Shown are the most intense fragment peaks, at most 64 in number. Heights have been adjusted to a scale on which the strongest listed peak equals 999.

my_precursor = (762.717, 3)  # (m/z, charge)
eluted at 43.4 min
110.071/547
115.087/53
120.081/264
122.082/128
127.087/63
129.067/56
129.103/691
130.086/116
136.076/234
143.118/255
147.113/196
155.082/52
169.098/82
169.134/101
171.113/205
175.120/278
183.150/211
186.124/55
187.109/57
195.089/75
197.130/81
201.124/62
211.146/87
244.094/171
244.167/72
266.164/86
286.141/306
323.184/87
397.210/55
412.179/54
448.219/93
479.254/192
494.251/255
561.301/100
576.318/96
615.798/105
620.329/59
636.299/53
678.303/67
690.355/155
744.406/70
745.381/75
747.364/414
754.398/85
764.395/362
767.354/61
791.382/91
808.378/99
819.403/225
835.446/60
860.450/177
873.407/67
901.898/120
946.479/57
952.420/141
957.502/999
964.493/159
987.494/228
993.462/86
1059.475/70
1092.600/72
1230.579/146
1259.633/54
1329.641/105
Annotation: 175.12 (y(1)+ +R), 448.22 (y(4)+ +GSE), 561.30 (y(5)+ +I), 747.36 (y(7)+ +GE), 860.45 (y(8)+ +L), 957.50 (y(9)+ +P), 479.25 (y(9)++), 129.07 (b(2)+ +AG), 244.09 (b(3)+ +D), 690.36 (b(7)+), 819.40 (b(8)+ +E), 987.49 (b(10)+ +PA), 494.25 (b(10)++), 1230.58 (b(12)+ +QD), 615.80 (b(12)++), 1329.64 (b(13)+ +V), 964.49 (y(18)-H2O++), 143.12 (int LG-CO), 169.10 (int PA), 169.13 (int PV-CO), 171.11 (int LG), 183.15 (int PL-CO), 197.13 (int PV), 211.15 (int PL), 397.21 (int PLGE), 576.32 (int PVLHE), 110.07 (imm(H))
Interpretation: AGDPVLHEPAQDVPLGEIGSER [99%]
Modified residues: none
Formula: C98H156N28O35
Theoretical neutral mass: 2285.1288 Da
Explained intensity: 56%
Bond coverage: 12 of 21
Residues the ladder does not order: A1-G2, P4-H7, P9-A10, Q11-D12, G16-E17, G19-E21

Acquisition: Enzymatic digestion was performed using trypsin. Fragmentation type: HCD.